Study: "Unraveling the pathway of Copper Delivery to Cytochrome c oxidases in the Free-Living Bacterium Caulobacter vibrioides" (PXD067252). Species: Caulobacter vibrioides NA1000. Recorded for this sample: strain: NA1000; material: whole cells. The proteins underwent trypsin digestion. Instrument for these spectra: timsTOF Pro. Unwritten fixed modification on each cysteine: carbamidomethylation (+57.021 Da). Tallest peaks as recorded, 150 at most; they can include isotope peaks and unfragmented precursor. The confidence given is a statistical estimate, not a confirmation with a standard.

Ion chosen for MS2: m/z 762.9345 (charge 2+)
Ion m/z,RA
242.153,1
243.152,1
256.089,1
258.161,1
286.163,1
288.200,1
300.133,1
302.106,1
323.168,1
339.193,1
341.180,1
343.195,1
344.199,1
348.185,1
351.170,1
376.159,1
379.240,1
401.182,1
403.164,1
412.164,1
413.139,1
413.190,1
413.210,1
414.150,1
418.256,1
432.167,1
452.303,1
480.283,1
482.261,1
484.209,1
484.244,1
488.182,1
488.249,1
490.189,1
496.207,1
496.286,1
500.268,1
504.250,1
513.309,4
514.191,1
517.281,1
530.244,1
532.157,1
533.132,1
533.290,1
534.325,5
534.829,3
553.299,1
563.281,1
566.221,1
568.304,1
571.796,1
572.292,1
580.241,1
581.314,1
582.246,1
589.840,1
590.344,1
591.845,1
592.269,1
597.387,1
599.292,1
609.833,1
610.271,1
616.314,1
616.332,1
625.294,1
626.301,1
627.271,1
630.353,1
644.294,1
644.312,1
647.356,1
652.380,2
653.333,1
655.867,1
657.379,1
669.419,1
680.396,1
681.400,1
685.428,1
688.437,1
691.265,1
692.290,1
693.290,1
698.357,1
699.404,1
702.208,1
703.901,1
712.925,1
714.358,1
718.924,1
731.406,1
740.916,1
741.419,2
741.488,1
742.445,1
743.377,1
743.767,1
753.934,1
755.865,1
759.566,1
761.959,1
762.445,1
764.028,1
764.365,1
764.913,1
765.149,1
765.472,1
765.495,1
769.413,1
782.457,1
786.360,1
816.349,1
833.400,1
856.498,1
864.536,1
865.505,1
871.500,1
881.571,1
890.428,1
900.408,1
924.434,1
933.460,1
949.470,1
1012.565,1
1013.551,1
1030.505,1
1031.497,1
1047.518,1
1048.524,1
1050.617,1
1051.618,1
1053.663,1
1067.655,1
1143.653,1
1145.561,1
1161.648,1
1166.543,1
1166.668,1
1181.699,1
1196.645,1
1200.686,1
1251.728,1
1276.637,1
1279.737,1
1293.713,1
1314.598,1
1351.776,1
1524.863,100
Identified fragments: y2 +LR = 288.20 | y4 +PQ = 513.31 | y5 +R = 669.42 | y7 +VI = 881.57 | y8 +W = 1067.66 | y8++ = 534.33 | y9++ +D = 591.85 | y10++ +Q = 655.87 | b3 +TLQ = 343.20 | b5 +DW = 644.31 | b6 +V = 743.38 | b8 +IR = 1012.57 | y4-NH3 = 496.29 | y5-NH3 = 652.38 | y6-NH3 = 765.47 | y7-NH3 = 864.54 | y8-NH3 = 1050.62 | y10-NH3 = 1293.71 | y10-NH3++ = 647.36 | y11-NH3++ = 703.90 | b5-NH3 = 627.27 | precursor-H2O++ = 753.93 | precursor = 1524.86 | y8++ isotope = 534.83
Best hit: TLQDWVIRPQLR
ID confidence: fairly high
PTMs: none | Formula: C69H113N21O18 | Calculated mass: 1523.8572 Da | Share of listed intensity explained: 71% | Cleavages seen: 8 of 11 | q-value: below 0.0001 | Organism: Caulobacter vibrioides | Order not fixed by the main ion series: T1-L2, P9-Q10, L11-R12